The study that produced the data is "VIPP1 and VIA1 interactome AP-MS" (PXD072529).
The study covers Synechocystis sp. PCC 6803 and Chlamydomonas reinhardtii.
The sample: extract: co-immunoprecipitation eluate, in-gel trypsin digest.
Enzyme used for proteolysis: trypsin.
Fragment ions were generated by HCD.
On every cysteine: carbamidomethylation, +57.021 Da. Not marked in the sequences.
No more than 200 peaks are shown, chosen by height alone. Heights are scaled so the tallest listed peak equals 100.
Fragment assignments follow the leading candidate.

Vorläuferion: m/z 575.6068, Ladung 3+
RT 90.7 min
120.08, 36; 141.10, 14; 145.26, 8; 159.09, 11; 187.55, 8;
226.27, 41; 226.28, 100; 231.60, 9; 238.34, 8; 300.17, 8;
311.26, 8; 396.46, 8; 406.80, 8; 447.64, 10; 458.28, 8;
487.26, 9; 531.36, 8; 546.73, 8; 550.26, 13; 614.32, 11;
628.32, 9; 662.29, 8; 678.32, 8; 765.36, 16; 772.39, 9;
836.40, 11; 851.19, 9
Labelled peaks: 120.08 imm(F); 159.09 imm(W); 300.17 b2; 550.26 y4; 614.32 y5-CH4SO; 628.32 b5; 678.32 y5; 765.36 y6; 772.39 y7-CH4SO; 836.40 y7
Rank 1: LWNDVFNASQDM(+15.99)LR, fairly confident, 90%
Mods: oxidation on M12 | Formula: C75H113N21O24S | Calculated mass: 1723.7988 Da | Error: -0.1 ppm | Intensity explained: 33% | Backbone bonds with an ion: 6 of 13 | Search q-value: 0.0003 | From protein: Malate synthase (MS1, Q6X898) | Species: Chlamydomonas reinhardtii | Neutral mass: 1723.799 Da | Residues the ladder does not order: L1-W2, N3-V5, F6-N7, D11-R14